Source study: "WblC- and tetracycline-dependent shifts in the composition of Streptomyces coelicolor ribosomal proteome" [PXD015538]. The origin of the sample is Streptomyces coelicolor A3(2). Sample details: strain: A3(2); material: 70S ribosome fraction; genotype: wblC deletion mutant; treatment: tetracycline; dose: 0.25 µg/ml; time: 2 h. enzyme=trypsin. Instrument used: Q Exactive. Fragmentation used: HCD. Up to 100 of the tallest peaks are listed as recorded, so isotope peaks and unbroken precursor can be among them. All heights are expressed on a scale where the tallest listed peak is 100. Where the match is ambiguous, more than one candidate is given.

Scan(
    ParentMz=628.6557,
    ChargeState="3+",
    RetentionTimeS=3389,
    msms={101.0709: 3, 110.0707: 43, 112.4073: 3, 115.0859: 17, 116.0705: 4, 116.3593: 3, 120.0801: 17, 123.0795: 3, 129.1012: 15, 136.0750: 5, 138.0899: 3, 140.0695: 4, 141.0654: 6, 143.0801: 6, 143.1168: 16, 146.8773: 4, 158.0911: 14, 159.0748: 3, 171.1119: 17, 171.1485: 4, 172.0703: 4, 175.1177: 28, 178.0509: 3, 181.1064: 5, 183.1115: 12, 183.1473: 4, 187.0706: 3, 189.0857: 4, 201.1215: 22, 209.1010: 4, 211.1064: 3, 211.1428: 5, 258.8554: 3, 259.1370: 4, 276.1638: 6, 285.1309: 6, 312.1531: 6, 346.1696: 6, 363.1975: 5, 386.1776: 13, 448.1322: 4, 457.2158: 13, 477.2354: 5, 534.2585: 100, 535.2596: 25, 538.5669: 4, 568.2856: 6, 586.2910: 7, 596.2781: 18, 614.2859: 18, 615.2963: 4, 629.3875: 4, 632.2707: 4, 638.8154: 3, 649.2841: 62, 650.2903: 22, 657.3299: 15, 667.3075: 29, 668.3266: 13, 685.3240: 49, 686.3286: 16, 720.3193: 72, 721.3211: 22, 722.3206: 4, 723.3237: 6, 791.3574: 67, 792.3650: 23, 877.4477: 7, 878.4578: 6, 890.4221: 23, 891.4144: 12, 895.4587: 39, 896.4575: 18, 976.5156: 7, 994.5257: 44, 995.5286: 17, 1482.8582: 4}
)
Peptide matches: {"EVTFHAPLVVAADGNSTR": "very strong"}
Modified residues: none
Molecular formula: C82H130N24O27
Calculated monoisotopic mass: 1882.9537 Da
Precursor error: -4.5 ppm
Matched intensity: 87%
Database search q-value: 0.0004
Fragment assignments:
imm. H 110.07
int(AA-28) 115.09
imm. F 120.08
int(AA) 143.08
int(VA-28) 143.12
y1-17 158.09
int(AD-28) 159.07
int(VA) 171.11
int(GN) 172.07
y1 175.12
int(HA-28) 181.11
int(PL-28) 183.15
int(AD) 187.07
int(ST) 189.09
a2 201.12
int(HA) 209.10
b2-18 211.11
int(PL) 211.14
y2-17 259.14
y2 276.16
int(FH) 285.13
b3-18 312.15
y3-17 346.17
y3 363.20
int(TFH) 386.18
int(TFHA) 457.22
y5 534.26
y5 13C 535.26
a5 586.29
b5-18 596.28
b5 614.29
y6 649.28
y6 13C 650.29
a6 657.33
b6-18 667.31
b6 685.32
b6 13C 686.33
y7 720.32
y7 13C 721.32
y7 13C2 722.32
y8 791.36
y8 13C 792.37
b8-18 877.45
b8-18 13C 878.46
y9 890.42
b8 895.46
b8 13C 896.46
b9-18 976.52
b9 994.53
b9 13C 995.53